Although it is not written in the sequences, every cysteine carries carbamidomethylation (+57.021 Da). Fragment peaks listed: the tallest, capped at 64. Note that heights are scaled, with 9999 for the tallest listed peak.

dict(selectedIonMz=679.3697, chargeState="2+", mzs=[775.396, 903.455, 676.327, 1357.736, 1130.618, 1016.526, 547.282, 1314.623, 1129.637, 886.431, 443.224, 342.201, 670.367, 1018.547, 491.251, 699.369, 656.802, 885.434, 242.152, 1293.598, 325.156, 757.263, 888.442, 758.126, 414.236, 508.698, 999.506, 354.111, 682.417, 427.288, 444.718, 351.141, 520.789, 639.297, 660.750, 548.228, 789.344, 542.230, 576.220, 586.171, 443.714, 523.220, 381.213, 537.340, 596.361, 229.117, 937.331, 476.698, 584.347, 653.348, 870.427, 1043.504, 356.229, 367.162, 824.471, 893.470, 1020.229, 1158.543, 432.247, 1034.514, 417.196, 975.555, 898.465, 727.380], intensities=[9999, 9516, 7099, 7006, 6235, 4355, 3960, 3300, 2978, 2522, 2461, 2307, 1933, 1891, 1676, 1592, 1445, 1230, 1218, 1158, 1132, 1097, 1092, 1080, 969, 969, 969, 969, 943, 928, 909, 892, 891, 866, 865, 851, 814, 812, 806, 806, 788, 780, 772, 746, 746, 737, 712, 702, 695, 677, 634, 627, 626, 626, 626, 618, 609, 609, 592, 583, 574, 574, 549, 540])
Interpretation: EVLLQVEDERK (almost certain)
PTMs: none
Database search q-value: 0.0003
Protein: Myosin-11 (Myh11, O08638)
Location: 1853-1863
Measured neutral mass: 1356.725 Da
Fragment matches: 775.40: y6 | 903.46: y7 | 676.33: y5 | 1357.74: p | 1016.53: y8 | 547.28: y4 | 1129.64: y9 | 886.43: y7-NH3 | 443.22: y7-H2O^2 | 342.20: b3 | 670.37: p-H2O^2 | 885.43: y7-H2O | 242.15: int. LQ | 999.51: y8-NH3 | 682.42: b6 | 443.71: y7-NH3^2 | 229.12: b2

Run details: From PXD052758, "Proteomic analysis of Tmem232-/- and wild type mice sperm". Origin (species): Mus musculus. Conditions of this sample: material: sperm from caudal epididymis; time: 8 weeks old; multiplexed genotypes: Tmem232 knockout and wild type. The proteins underwent trypsin digestion. Acquisition instrument: timsTOF Pro. Note that fragments of known charge are reported as if singly charged.